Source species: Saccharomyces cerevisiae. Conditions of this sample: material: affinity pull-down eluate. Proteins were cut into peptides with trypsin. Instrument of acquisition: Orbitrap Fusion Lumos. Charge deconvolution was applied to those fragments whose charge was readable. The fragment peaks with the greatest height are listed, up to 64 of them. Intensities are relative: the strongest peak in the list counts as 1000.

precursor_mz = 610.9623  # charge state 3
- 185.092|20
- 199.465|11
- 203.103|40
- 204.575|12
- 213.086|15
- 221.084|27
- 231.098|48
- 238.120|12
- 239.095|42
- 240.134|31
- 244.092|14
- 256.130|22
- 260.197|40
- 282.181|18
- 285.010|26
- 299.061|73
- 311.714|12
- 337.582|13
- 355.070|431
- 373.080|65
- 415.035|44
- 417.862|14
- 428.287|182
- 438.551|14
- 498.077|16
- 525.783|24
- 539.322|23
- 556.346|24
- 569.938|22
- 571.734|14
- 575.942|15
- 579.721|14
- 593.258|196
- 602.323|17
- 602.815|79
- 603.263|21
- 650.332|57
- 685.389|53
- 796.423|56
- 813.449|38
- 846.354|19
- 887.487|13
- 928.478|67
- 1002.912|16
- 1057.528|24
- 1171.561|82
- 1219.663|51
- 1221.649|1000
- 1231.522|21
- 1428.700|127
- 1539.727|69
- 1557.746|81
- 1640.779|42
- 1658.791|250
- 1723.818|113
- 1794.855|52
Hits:
1. ATTEEKDQDQEQPALK (99%)
Mods: none; Precursor error: +0.4 ppm; Bonds covered: 11 of 15; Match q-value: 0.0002; Taxon: Saccharomyces cerevisiae; Precursor neutral mass: 1829.865 Da
Peak assignments:
- 185.092|20 ?
- 199.465|11 ?
- 203.103|40 ?
- 204.575|12 ?
- 213.086|15 ?
- 221.084|27 ?
- 231.098|48 ?
- 238.120|12 ?
- 239.095|42 ?
- 240.134|31 ?
- 244.092|14 ?
- 256.130|22 b3-H2O
- 260.197|40 y2
- 282.181|18 int(PAL)
- 285.010|26 ?
- 299.061|73 ?
- 311.714|12 ?
- 337.582|13 ?
- 355.070|431 ?
- 373.080|65 ?
- 415.035|44 ?
- 417.862|14 ?
- 428.287|182 y4
- 438.551|14 ?
- 498.077|16 ?
- 525.783|24 ?
- 539.322|23 y5-NH3
- 556.346|24 y5
- 569.938|22 ?
- 571.734|14 ?
- 575.942|15 ?
- 579.721|14 ?
- 593.258|196 ?
- 602.323|17 ?
- 602.815|79 ?
- 603.263|21 ?
- 650.332|57 y11^2
- 685.389|53 y6
- 796.423|56 y7-NH3
- 813.449|38 y7
- 846.354|19 ?
- 887.487|13 ?
- 928.478|67 y8
- 1002.912|16 ?
- 1057.528|24 ?
- 1171.561|82 y10
- 1219.663|51 ?
- 1221.649|1000 ?
- 1231.522|21 ?
- 1428.700|127 y12
- 1539.727|69 y13-H2O
- 1557.746|81 y13
- 1640.779|42 y14-H2O
- 1658.791|250 y14
- 1723.818|113 ?
- 1794.855|52 ?